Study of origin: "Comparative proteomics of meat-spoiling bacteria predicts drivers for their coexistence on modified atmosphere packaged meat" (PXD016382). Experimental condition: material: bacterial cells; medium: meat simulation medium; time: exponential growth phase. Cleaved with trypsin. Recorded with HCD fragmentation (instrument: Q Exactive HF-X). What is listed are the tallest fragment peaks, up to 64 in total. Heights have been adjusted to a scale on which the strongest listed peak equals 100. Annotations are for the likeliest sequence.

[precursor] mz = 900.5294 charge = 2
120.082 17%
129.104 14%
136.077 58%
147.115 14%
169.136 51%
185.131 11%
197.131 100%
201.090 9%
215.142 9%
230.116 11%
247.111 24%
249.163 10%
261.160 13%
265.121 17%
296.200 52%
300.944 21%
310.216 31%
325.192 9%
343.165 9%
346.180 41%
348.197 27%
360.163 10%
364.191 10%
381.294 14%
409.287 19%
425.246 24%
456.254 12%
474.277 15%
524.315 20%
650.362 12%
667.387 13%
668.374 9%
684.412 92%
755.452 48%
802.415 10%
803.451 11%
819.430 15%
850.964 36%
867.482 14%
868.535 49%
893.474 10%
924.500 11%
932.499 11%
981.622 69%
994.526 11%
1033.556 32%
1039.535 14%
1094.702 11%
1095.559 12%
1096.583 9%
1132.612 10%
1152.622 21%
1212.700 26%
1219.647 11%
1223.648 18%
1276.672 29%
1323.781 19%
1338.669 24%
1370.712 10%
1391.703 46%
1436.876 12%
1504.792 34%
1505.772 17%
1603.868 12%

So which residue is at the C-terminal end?
K, lysine.

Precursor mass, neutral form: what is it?
1799.044 Da. Working: subtract the proton mass 1.00728 from the m/z, then multiply by 2.

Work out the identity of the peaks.
147.12 y1, 261.16 y2, 474.28 y4, 684.41 y6, 755.45 y7, 868.54 y8, 981.62 y9, 1094.70 y10, 1323.78 y12, 1436.88 y13, 265.12 b2, 364.19 b3, 819.43 b7, 129.10 y1-H2O, 667.39 y6-NH3, 247.11 b2-H2O, 346.18 b3-H2O, 802.42 b7-NH3, 325.19 PIN internal, 343.17 LDN internal, 456.25 LDNI internal, 136.08 imm Y

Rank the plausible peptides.
YTVLDNIILAPINVNK
Estimated confidence: firm
Other possibilities: none

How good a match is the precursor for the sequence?
From the calculated m/z, 900.5169, an error of +13.9 ppm follows.

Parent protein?
ABC-type polar amino acid transport system, ATPase component (C122C_0479, A0ABP2B894, Leuconostoc gasicomitatum), residues 89 to 104 (not unique: other genes encoding it, 1).

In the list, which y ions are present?
y1, y2, y4, y6, y7, y8, y9, y10, y12 and y13.